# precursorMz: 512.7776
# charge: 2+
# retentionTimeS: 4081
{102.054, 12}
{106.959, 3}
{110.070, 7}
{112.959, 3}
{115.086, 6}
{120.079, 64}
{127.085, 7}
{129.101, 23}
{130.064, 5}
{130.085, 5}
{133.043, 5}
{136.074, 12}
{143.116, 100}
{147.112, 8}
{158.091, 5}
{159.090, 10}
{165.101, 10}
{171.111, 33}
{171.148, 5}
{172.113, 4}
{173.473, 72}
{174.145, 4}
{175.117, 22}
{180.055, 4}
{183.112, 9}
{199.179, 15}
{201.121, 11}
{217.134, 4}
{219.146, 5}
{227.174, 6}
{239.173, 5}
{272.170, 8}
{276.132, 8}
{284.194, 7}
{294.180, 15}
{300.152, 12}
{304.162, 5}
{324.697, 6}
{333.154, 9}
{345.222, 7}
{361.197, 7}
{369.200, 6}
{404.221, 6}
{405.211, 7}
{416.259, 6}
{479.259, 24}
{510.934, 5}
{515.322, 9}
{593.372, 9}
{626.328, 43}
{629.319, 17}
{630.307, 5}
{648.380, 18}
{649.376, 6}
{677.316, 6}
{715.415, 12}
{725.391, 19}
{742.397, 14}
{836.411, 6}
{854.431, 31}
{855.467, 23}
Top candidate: GIEVFGQFK
Reliability: 99%
Elemental formula: C49H73N11O13
Share of listed intensity explained: 51%
Bonds covered: 6 of 8
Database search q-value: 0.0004
Order not shown by the fragments: G1-I2, G6-Q7
Interpreted peaks:
| m/z | ion |
|---|---|
| 147.11 | y1 |
| 294.18 | y2 |
| 479.26 | y4 |
| 626.33 | y5 |
| 725.39 | y6 |
| 854.43 | y7 |
| 171.11 | b2 |
| 300.15 | b3 |
| 129.10 | y1-18 |
| 130.09 | y1-17 |
| 405.21 | y3-17 |
| 836.41 | y7-18 |
| 143.12 | a2 |
| 276.13 | int(QF) |
| 304.16 | int(VFG) |
| 333.15 | int(FGQ) |
| 102.05 | Imm-E |
| 120.08 | Imm-F |
| 172.11 | b2 13C |

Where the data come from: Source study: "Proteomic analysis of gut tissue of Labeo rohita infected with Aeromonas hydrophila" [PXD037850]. The origin of the sample is Labeo rohita. Sample details: material: intestine tissue; treatment: vehicle (PBS injection); time: 48 hours post infection. The proteins underwent trypsin digestion. Instrument = Orbitrap Fusion; fragmentation = HCD.